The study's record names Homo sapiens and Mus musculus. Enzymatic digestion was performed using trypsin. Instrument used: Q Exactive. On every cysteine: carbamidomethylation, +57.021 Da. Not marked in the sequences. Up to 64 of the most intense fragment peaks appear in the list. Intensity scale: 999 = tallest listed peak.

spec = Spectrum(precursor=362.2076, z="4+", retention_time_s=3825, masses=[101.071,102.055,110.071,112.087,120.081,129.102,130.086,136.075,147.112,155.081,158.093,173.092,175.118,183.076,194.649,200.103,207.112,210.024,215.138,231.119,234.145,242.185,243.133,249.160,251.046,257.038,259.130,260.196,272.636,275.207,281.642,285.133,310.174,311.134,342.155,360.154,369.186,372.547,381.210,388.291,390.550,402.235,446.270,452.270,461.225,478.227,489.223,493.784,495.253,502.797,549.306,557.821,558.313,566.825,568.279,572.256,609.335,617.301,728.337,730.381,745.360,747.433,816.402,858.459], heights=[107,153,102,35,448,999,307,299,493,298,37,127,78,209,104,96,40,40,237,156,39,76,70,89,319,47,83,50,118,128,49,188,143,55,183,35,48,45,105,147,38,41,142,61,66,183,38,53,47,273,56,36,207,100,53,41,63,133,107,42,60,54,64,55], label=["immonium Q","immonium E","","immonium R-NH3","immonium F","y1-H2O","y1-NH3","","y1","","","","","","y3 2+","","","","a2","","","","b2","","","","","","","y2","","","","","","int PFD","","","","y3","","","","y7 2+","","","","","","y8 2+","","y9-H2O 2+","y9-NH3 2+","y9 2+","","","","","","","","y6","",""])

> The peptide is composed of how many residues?
Number of residues: 12.

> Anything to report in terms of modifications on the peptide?
None to report.

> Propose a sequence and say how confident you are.
LEAQTRPFDLKK, probability 0.99

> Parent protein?
Myosin-7 (MYH7, P12883, Homo sapiens), residues 24 to 35 (shared; other genes: 1).